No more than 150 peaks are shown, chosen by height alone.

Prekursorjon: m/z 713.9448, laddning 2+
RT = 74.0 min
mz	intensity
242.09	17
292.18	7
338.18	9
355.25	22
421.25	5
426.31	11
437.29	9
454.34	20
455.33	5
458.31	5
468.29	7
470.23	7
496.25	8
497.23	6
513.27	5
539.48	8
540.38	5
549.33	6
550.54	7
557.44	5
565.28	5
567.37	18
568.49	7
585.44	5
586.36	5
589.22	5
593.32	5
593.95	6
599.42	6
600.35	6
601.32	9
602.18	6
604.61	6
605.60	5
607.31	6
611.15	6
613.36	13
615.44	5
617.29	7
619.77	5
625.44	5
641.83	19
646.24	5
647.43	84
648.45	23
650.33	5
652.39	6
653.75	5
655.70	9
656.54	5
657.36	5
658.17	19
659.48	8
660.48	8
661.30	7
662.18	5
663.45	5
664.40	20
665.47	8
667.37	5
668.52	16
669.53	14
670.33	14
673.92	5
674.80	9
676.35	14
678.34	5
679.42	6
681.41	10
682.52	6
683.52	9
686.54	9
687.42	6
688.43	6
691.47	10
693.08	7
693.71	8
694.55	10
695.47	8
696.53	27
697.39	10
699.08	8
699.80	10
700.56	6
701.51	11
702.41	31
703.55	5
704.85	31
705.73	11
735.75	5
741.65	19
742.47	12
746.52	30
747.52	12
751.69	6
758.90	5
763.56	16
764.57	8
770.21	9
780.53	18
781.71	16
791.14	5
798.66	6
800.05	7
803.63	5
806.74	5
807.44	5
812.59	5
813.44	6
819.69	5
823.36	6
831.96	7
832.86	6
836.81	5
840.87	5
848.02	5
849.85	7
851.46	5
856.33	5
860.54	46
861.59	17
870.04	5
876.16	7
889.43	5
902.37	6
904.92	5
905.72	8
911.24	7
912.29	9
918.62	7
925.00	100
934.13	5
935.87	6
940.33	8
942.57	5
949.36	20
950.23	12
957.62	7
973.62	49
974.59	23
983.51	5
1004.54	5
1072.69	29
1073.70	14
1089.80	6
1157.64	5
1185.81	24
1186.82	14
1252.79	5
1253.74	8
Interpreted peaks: 242.09 b2, 338.18 y2, 355.25 b3, 426.31 a4, 437.29 y3 or b4-NH3, 454.34 b4, 455.33 b4 iso1, 539.48 a5, 549.33 b5-H2O, 567.37 b5, 568.49 b5 iso1, 647.43 y5, 648.45 y5 iso1, 663.45 b6-H2O, 664.40 b6-NH3, 665.47 b6-NH3 iso1, 681.41 b6, 682.52 b6 iso1, 704.85 p-H2O 2+, 746.52 y6, 747.52 y6 iso1, 763.56 b7-NH3, 764.57 b7-NH3 iso1, 780.53 b7, 860.54 y7, 861.59 y7 iso1, 973.62 y8, 974.59 y8 iso1, 1072.69 y9, 1073.70 y9 iso1, 1089.80 b10, 1185.81 y10, 1186.82 y10 iso1, 1252.79 b11
Best match: LQLVLNVPIVYR
Conf.: 0.99
Modifications: none
Formula: C68H115N17O16
Intensity explained: 39%
Bonds covered: 8 of 11
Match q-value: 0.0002
Observed mass: 1425.875 Da

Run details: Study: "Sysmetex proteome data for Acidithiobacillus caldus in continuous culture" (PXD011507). This one is from Acidithiobacillus caldus. Sample conditions: strain: DSM 8584; genome: GCF_000175575.2; setting: axenic continuous culture, 38 °C; medium: Mackintosh basal salt medium with 5 mM potassium tetrathionate, pH 2.0. The digestion used trypsin. Spectra from LTQ Orbitrap Elite, fragmentation method CID. Low-resolution MS/MS; allow 0.5 m/z on fragment masses.